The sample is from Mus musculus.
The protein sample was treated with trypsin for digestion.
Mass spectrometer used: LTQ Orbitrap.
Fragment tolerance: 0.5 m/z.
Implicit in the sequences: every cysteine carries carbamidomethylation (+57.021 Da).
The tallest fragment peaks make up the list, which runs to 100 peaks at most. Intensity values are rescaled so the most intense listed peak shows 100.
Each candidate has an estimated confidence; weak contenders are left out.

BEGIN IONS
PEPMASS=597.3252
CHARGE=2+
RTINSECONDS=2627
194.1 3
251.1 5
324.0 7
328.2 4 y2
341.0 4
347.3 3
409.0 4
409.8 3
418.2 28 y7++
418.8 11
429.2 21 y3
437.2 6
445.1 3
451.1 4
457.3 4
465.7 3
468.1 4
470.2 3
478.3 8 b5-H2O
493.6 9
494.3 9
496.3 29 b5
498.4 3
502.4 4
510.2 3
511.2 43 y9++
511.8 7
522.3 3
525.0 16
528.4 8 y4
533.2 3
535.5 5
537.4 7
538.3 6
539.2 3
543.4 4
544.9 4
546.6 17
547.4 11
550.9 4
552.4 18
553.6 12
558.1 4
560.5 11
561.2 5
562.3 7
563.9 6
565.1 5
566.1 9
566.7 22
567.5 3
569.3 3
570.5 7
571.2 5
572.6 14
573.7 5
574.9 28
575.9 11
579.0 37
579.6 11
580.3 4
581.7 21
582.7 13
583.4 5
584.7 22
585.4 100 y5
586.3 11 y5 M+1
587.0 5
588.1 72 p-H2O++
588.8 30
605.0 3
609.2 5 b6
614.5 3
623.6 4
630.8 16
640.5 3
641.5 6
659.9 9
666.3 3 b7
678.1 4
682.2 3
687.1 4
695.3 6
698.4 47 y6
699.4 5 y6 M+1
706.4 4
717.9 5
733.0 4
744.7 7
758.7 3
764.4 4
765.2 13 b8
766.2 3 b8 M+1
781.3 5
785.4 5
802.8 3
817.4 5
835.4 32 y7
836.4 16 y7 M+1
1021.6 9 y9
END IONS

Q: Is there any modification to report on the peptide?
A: Yes: a heavy SILAC label on R11.

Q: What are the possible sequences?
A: TAGEHLGVTFR[Label:13C(6)]
Match confidence: almost certain

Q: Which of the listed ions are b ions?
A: b5, b6, b7 and b8.

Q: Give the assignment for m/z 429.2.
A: m/z 429.2: y3, the last 3 residues (TFR), charge 1+.

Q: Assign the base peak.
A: m/z: 585.4 | Ion: y5 | Description: the last 5 residues (GVTFR), charge 1+